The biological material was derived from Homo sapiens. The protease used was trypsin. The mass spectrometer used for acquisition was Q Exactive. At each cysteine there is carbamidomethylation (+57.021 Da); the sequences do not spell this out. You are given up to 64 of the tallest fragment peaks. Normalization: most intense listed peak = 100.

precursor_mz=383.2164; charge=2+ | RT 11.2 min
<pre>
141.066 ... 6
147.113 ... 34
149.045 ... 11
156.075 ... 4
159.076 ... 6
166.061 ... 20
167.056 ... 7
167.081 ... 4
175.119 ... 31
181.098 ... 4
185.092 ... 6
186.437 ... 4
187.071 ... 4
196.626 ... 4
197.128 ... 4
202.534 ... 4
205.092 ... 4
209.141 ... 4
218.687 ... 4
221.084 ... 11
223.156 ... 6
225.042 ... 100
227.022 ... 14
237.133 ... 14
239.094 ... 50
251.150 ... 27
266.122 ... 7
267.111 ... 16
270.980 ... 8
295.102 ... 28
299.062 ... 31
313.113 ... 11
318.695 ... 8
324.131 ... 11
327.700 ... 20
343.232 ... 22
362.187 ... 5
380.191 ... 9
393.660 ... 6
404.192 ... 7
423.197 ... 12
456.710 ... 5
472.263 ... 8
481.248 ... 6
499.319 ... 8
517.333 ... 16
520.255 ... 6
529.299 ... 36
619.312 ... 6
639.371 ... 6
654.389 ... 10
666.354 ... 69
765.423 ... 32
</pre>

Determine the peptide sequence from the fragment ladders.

The precursor sits at m/z 383.2164 with charge 2+, so the neutral mass is 764.418 Da.

y ladder as read from the C-terminus, with water plus a proton (19.018) as the base:
y1 147.113: +128.095 = K
y3 343.232: +196.119 = a gap that may be P + V (this step gives no order)
y? 529.299: +186.067 = a gap that may be W, or A + D, or E + G (this step gives no order)
y? 666.354: +137.055 = H
Taking the last y ion from MH+ leaves 99.07 = V

b series | from N-terminus | start H+ (1.007):
b2 237.133: +236.126 = a gap that may be H + V (this step gives no order)
b? 423.197: +186.064 = a gap that may be W, or A + D, or E + G (this step gives no order)
b? 520.255: +97.058 = P
b? 619.312: +99.057 = V
Last b -> MH+ - H2O (whole peptide): 128.10 = K

What the steps support is VH[186.064]PVK; they leave the rest open.

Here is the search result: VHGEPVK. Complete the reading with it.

186.064 Da is GE, whose residues add up to 186.064.
Whole peptide: calculated 764.418 Da, measured 764.418.

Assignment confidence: very likely
Fragment assignments: 666.35 [y6]; 529.30 [y5]; 147.11 [y1]; 765.42 [prec]; 343.23 [y3]; 237.13 [b2]; 423.20 [b4]; 324.13 [int. HGE]; 619.31 [b6]; 520.26 [b5]; 209.14 [a2]